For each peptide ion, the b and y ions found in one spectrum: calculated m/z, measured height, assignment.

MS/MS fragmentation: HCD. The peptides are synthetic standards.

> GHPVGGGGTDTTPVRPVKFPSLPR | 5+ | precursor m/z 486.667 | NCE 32
m/z 175.119: 0.035 <y1>
m/z 195.088: 0.862 <b2>
m/z 253.130: 0.013 <b6(2+)>
m/z 272.172: 0.100 <y2>
m/z 281.640: 0.012 <b7(2+)>
m/z 285.174: 0.594 <y5(2+)>
m/z 292.140: 0.039 <b3>
m/z 310.151: 0.012 <b8(2+)>
m/z 358.708: 0.114 <y6(2+)>
m/z 360.675: 0.013 <b9(2+)>
m/z 385.256: 0.076 <y3>
m/z 391.209: 0.056 <b4>
m/z 422.756: 0.023 <y7(2+)>
m/z 448.230: 0.096 <b5>
m/z 464.954: 0.180 <y12(3+)>
m/z 472.288: 0.295 <y4>
m/z 472.290: 0.295 <y8(2+)>
m/z 498.637: 0.086 <y13(3+)>
m/z 505.252: 0.117 <b6>
m/z 520.816: 0.013 <y9(2+)>
m/z 532.319: 0.044 <y14(3+)>
m/z 562.273: 0.115 <b7>
m/z 569.341: 0.932 <y5>
m/z 570.661: 0.072 <y15(3+)>
m/z 598.867: 0.027 <y10(2+)>
m/z 604.344: 0.023 <y16(3+)>
m/z 619.295: 0.177 <b8>
m/z 648.401: 0.018 <y11(2+)>
m/z 653.346: 0.021 <b20(3+)>
m/z 696.927: 1.000 <y12(2+)>
m/z 713.395: 0.017 <y21(3+)>
m/z 716.409: 0.146 <y6>
m/z 747.451: 0.188 <y13(2+)>
m/z 752.403: 0.016 <b23(3+)>
m/z 797.975: 0.127 <y14(2+)>
m/z 855.489: 0.056 <y15(2+)>
m/z 1040.625: 0.036 <y9>

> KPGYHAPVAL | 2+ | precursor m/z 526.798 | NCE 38
m/z 132.102: 0.255 <y1>
m/z 203.139: 0.202 <y2>
m/z 226.155: 0.050 <b2>
m/z 283.176: 0.009 <b3>
m/z 292.153: 0.250 <b5(2+)>
m/z 302.207: 0.012 <y3>
m/z 327.672: 0.285 <b6(2+)>
m/z 376.198: 0.380 <b7(2+)>
m/z 399.260: 0.075 <y4>
m/z 425.732: 0.106 <b8(2+)>
m/z 446.240: 0.049 <b4>
m/z 461.251: 0.021 <b9(2+)>
m/z 470.297: 0.013 <y5>
m/z 583.299: 0.231 <b5>
m/z 607.356: 0.008 <y6>
m/z 654.336: 1.000 <b6>
m/z 751.389: 0.034 <b7>
m/z 827.441: 0.006 <y8>
m/z 850.457: 0.091 <b8>
m/z 921.494: 0.057 <b9>
m/z 924.494: 0.028 <y9>

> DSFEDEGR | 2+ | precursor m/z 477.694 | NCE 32
m/z 175.119: 0.067 <y1>
m/z 203.066: 0.198 <b2>
m/z 232.140: 0.230 <y2>
m/z 350.135: 0.018 <b3>
m/z 361.183: 0.397 <y3>
m/z 376.664: 0.093 <y6(2+)>
m/z 476.210: 0.771 <y4>
m/z 605.253: 1.000 <y5>
m/z 752.321: 0.476 <y6>
m/z 839.353: 0.017 <y7>

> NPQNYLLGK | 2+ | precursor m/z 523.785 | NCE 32
m/z 147.113: 0.182 <y1>
m/z 204.134: 0.806 <y2>
m/z 212.103: 0.062 <b2>
m/z 317.218: 0.444 <y3>
m/z 340.162: 0.125 <b3>
m/z 418.237: 0.012 <y7(2+)>
m/z 430.302: 0.174 <y4>
m/z 454.204: 0.026 <b4>
m/z 466.764: 1.000 <y8(2+)>
m/z 593.366: 0.168 <y5>
m/z 617.268: 0.058 <b5>
m/z 707.409: 0.528 <y6>
m/z 730.352: 0.072 <b6>
m/z 835.467: 0.223 <y7>
m/z 843.436: 0.014 <b7>
m/z 932.520: 0.053 <y8>

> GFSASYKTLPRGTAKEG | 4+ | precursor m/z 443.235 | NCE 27
m/z 205.082: 0.006 <y2>
m/z 205.097: 0.060 <b2>
m/z 240.133: 0.021 <y7(3+)>
m/z 292.129: 0.009 <b3>
m/z 333.177: 0.009 <y3>
m/z 386.559: 0.019 <y11(3+)>
m/z 408.222: 0.038 <y8(2+)>
m/z 440.914: 0.015 <y12(3+)>
m/z 464.764: 0.018 <y9(2+)>
m/z 469.925: 0.123 <y13(3+)>
m/z 493.604: 0.109 <y14(3+)>
m/z 505.262: 0.008 <y5>
m/z 515.288: 0.082 <y10(2+)>
m/z 522.614: 1.000 <y15(3+)>
m/z 522.619: 1.000 <b15(3+)>
m/z 565.634: 0.026 <b16(3+)>
m/z 571.637: 0.017 <y16(3+)>
m/z 579.336: 0.362 <y11(2+)>
m/z 660.867: 0.031 <y12(2+)>
m/z 704.383: 0.077 <y13(2+)>
m/z 815.437: 0.016 <y8>
m/z 1029.569: 0.010 <y10>

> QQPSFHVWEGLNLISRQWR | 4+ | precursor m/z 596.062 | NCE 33
m/z 175.119: 0.202 <y1>
m/z 257.124: 0.103 <b2>
m/z 536.804: 0.067 <y8(2+)>
m/z 570.267: 0.084 <b9(2+)>
m/z 598.657: 0.145 <y14(3+)>
m/z 621.857: 0.314 <y10(2+)>
m/z 647.680: 0.097 <y15(3+)>
m/z 676.690: 0.111 <y16(3+)>
m/z 686.378: 0.346 <y11(2+)>
m/z 709.041: 0.691 <y17(3+)>
m/z 751.727: 0.077 <y18(3+)>
m/z 779.418: 1.000 <y12(2+)>
m/z 828.952: 0.384 <y13(2+)>
m/z 897.482: 0.115 <y14(2+)>
m/z 971.016: 0.038 <y15(2+)>
m/z 1014.532: 0.043 <y16(2+)>
m/z 1072.601: 0.135 <y8>

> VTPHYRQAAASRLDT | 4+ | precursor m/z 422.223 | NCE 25
m/z 120.066: 0.093 <y1>
m/z 201.123: 0.173 <b2>
m/z 218.121: 0.011 <b4(2+)>
m/z 235.092: 0.024 <y2>
m/z 296.158: 0.002 <y5(2+)>
m/z 318.503: 0.050 <b8(3+)>
m/z 331.677: 0.012 <y6(2+)>
m/z 342.182: 0.062 <b9(3+)>
m/z 348.177: 0.003 <y3>
m/z 365.861: 0.003 <b10(3+)>
m/z 367.196: 0.001 <y7(2+)>
m/z 435.235: 0.005 <b4>
m/z 441.733: 0.011 <b7(2+)>
m/z 446.906: 0.028 <b12(3+)>
m/z 463.573: 0.705 <y12(3+)>
m/z 477.251: 0.105 <b8(2+)>
m/z 484.600: 0.025 <b13(3+)>
m/z 495.923: 1.000 <y13(3+)>
m/z 504.278: 0.040 <y4>
m/z 512.770: 0.115 <b9(2+)>
m/z 522.943: 0.119 <b14(3+)>
m/z 529.606: 0.619 <y14(3+)>
m/z 544.794: 0.022 <y10(2+)>
m/z 548.288: 0.018 <b10(2+)>
m/z 591.310: 0.148 <y5>
m/z 626.326: 0.166 <y11(2+)>
m/z 662.347: 0.138 <y6>
m/z 694.855: 0.125 <y12(2+)>
m/z 733.384: 0.018 <y7>
m/z 743.381: 0.008 <y13(2+)>
m/z 804.421: 0.004 <y8>
m/z 932.480: 0.003 <y9>